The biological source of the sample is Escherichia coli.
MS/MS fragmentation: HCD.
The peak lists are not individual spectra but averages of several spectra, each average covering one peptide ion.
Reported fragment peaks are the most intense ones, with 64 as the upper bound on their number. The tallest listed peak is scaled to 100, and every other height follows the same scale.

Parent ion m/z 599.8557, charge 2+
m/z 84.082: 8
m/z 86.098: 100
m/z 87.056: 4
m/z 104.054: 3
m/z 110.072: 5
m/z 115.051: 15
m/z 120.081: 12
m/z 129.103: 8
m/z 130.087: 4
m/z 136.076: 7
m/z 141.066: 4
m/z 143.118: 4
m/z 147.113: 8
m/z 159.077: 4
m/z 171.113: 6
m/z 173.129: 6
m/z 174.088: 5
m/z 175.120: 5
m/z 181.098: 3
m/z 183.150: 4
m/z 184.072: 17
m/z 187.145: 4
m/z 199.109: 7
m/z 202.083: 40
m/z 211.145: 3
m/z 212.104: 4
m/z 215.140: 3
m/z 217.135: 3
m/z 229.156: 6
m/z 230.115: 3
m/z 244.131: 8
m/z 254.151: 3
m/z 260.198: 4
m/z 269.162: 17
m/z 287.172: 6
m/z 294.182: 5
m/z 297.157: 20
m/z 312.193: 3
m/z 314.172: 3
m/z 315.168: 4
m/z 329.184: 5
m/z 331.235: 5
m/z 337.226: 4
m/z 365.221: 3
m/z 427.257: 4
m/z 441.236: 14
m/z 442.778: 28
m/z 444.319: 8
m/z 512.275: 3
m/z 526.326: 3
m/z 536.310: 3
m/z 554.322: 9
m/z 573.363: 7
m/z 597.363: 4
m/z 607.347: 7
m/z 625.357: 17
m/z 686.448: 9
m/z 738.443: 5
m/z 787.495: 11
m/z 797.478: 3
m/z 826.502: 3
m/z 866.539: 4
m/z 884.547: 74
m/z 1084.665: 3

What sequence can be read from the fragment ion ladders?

At charge 2+, a precursor m/z of 599.8557 gives a neutral mass of 1197.697 Da.

With water plus a proton (19.018) as the starting point, the y ladder from the C-terminus reads:
y1 147.113: +128.095 = K
y2 260.198: +113.085 = L/I
y3 331.235: +71.037 = A
y4 444.319: +113.084 = L/I
y5 573.363: +129.044 = E
y6 686.448: +113.085 = L/I
y7 787.495: +101.047 = T
y8 884.547: +97.052 = P
y10 1084.665: +200.118 = a gap that could be L/I + S, or T + V
Last y ion to MH+: 114.04 = a mass that would fit N, or G + G

The b ladder begins at 1.007 (a proton) and is read from the N-terminus:
b(n) 115.051: +114.044 = a mass that would fit N, or G + G
b(n) 202.083: +87.032 = S
b(n) 315.168: +113.085 = L/I

Sequence with mass gaps: [gap 114.044]SLPTLELALK. Mass does not tell L from I, so L stands for either.

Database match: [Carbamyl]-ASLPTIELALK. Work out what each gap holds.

[Carbamyl]-A weighs 114.043, for the gap of 114.044.
Peptide mass: 1197.697 Da (calculated).

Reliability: 99%
Ions assigned:
y1+: 147.113
y2+: 260.198
y3+: 331.235
y4+: 444.319
y5+: 573.363
y6+: 686.448
y7+: 787.495
y8+: 884.547
y8++: 442.778
y10+: 1084.665
b1+: 115.051
b2+: 202.083
b3+: 315.168
y1-H2O+: 129.103
y1-NH3+: 130.087
y8-H2O+: 866.539
b2-H2O+: 184.072
b3-H2O+: 297.157
a1+: 87.056
a2+: 174.088
a3+: 287.172
int(PT-CO): 171.113
int(PT-H2O): 181.098
int(LP-CO): 183.150
int(TI-CO): 187.145
int(PT): 199.109
int(LP): 211.145
int(TI): 215.140
int(LPT-H2O): 294.182
int(LPT): 312.193
int(ELA): 314.172
int(IELA): 427.257
int(PTIE): 441.236
int(PTIEL): 554.322
int(PTIELA): 625.357
imm. K-NH3: 84.082
imm. L/I: 86.098